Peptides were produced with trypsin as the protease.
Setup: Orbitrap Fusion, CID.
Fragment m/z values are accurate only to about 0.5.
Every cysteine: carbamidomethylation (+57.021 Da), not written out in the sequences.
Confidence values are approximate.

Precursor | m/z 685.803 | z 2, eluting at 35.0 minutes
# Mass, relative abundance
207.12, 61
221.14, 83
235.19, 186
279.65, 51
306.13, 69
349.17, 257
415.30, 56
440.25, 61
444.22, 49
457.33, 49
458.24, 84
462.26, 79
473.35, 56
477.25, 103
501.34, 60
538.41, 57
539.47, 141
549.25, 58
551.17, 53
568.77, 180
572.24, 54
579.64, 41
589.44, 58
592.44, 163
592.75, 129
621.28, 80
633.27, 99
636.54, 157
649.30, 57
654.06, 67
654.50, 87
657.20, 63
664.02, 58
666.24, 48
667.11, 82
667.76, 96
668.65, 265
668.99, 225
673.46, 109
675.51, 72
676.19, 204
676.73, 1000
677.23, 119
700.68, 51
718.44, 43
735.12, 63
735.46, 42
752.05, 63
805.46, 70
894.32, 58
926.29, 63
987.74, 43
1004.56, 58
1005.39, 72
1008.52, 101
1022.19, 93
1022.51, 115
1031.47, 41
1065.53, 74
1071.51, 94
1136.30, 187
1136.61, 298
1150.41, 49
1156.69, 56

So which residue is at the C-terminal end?
S (serine).

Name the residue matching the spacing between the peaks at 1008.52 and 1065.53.
The gap comes to 57.01. The residue that fits is glycine (G), residue mass 57.02.

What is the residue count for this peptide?
The peptide has 13 residues.

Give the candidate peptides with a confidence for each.
#1 YAAGNEESSLKDS, very strong, 99%

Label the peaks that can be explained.
mz,ion
221.14,y(2) +DS
349.17,y(3) +K
462.26,y(4) +L
549.25,y(5) +S
636.54,y(6) +S
1008.52,y(9) +NEE
1065.53,y(10) +G
1136.61,y(11) +A
568.77,y(11)++
235.19,b(2) +YA
306.13,b(3) +A
477.25,b(5) +GN
735.46,b(7) +EE
1022.51,b(10) +SSL
444.22,y(4)-H2O
718.44,b(7)-NH3
805.46,b(8)-NH3
1004.56,b(10)-H2O
1005.39,b(10)-NH3
207.12,a(2)
676.73,prec-H2O++

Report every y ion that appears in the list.
y2, y3, y4, y5, y6, y9, y10 and y11.